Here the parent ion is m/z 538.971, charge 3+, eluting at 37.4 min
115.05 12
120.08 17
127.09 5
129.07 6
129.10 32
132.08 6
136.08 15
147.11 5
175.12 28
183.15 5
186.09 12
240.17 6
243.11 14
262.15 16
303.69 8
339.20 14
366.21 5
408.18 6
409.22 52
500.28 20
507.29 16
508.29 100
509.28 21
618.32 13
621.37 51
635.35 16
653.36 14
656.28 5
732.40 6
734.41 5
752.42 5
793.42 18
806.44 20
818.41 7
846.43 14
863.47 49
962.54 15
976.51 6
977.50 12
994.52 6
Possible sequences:
1. EGKPLQVGGQIVFSR, 99%
Modifications: none | Intensity explained: 68% | Bonds covered: 7 of 14 | Measured neutral mass: 1613.891 Da | Order not fixed by the main ion series: E1-Q6, G8-Q10
Fragment ions: y1 (175.12) | y2 (262.15) | y3 (409.22) | y4 (508.29) | y5 (621.37) | y8 (863.47) | y9 (962.54) | b6 (653.36) | b10 (994.52) | y6-NH3 (732.40) | y6-H2O++ (366.21) | b5-H2O (507.29) | b6-H2O (635.35) | b7-H2O (734.41) | b10-H2O (976.51) | b10-NH3 (977.50) | int(GG) (115.05) | int(GQ) (186.09) | int(GGQ) (243.11) | int(PLQ) (339.20) | immonium F (120.08)

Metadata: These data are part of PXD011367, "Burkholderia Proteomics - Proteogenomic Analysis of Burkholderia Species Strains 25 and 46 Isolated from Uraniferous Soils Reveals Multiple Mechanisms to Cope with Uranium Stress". The sample derives from Burkholderia sp. H5.7(2011). Sample conditions: strain: SRS-46; genome: SAMN08567954; material: cells; treatment: untreated (no uranium); dose: 0 µM uranium; time: 1 day; medium: 4 M medium with 0.04% yeast extract. The protein sample was treated with trypsin for digestion. Acquired on Q Exactive.